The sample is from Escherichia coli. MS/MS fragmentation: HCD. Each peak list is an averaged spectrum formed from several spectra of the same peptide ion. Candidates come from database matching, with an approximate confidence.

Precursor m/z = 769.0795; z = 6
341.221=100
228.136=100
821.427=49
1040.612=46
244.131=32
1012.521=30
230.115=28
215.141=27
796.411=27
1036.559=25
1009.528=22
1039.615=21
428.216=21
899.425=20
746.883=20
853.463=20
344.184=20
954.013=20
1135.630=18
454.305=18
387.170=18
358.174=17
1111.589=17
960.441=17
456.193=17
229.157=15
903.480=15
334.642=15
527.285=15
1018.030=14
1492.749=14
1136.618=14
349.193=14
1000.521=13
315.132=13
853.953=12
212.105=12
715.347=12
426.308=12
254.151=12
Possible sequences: {"SVDHGPFPLAQLKKLN[+0.9840]LIPSM[+15.9949]ASIQTTLVNNEVSKPLFDMAK": "60%"}
Labelled peaks: 349.19 y3; 746.88 y13(2+); 796.41 y14(2+); 821.43 y7; 903.48 y16(2+); 954.01 y17(2+); 1009.53 y18-NH3(2+); 1018.03 y18(2+); 1036.56 y9; 1135.63 y10; 1136.62 y10 iso1; 1492.75 y13